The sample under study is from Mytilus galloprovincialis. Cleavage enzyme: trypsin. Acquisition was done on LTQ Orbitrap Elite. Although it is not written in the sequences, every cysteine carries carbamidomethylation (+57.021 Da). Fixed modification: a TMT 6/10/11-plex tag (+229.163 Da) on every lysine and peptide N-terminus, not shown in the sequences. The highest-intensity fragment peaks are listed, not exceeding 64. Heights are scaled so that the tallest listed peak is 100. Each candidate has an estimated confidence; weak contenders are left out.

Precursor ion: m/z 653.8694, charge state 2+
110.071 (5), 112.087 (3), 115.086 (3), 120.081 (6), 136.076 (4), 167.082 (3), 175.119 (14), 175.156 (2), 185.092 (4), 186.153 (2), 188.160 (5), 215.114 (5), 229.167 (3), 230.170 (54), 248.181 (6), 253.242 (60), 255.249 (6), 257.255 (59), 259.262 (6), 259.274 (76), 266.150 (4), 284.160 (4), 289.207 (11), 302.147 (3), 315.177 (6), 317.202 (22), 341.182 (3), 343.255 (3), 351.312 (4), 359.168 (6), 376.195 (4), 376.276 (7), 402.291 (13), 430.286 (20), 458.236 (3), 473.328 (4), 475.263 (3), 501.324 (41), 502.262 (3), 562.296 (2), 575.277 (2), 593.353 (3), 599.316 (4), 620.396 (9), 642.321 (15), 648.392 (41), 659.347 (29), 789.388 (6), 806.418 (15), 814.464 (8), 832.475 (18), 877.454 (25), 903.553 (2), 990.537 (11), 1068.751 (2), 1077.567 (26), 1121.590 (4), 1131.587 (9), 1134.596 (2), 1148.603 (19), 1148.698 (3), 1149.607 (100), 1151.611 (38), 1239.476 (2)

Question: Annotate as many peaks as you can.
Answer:
112.087  imm R-NH3
120.081  imm F
175.119  y1
215.114  y2-NH3
230.170  intact tag
266.150  internal-PSV-H2O
284.160  internal-PSV
289.207  a1
302.147  y3-NH3
317.202  b1
341.182  internal-PSVG
359.168  y4-NH3
376.195  y4
402.291  a2
430.286  b2
458.236  y5-NH3
473.328  a3
475.263  y5
501.324  b3
562.296  y6
620.396  a4
642.321  y7-NH3
648.392  b4
659.347  y7
789.388  y8-NH3
806.418  y8
814.464  b6-H2O
832.475  b6
877.454  y9
990.537  y10

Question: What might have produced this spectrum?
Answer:
#1 SIAFPSVGSGR, confident

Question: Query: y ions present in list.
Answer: y1, y4, y5, y6, y7, y8, y9 and y10.

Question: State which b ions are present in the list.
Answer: b1, b2, b3, b4 and b6.

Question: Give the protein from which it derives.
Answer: Histone H2A (MGAL_10B002524, A0A8B6DKU4), residues 306 to 316 (not unique: other genes encoding it, 1).

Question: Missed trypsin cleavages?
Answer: It has none.